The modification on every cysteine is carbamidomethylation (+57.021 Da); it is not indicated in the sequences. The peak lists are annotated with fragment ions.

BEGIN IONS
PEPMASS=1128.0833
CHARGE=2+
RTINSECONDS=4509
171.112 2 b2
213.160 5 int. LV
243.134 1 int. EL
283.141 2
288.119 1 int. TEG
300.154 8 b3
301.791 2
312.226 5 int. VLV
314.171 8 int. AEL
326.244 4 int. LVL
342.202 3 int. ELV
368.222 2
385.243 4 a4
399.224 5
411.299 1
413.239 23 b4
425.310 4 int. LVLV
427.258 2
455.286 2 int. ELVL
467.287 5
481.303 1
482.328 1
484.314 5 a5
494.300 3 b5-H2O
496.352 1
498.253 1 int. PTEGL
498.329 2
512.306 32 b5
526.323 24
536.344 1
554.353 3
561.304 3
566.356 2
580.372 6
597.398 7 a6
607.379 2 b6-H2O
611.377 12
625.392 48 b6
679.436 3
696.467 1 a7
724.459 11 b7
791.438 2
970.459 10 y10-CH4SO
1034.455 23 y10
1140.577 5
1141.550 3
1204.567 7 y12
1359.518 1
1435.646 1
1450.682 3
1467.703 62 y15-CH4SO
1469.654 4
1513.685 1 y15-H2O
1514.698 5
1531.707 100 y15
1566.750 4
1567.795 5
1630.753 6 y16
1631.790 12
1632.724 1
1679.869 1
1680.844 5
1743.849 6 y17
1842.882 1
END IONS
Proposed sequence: VAELVLVPTEGLPGTESSM[+15.9949]GPR
Probability: 90%
Modified residues: oxidation on M19 | Elemental formula: C97H163N25O34S | Calculated monoisotopic mass: 2254.1515 Da | Precursor error: +0.2 ppm | From protein: Uncharacterized protein (SMACR_07505, A0A8S8ZHL2) | Location: 113-134 | Taxon: Sordaria macrospora

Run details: This one is from Sordaria macrospora. Sample details: strain: R19027 (wild type); genotype: wild type; genome: PRJNA391581; material: mycelium; time: 7 days; medium: BMM liquid medium; method: trypsin digestion, pH 8. Cleavage enzyme: trypsin.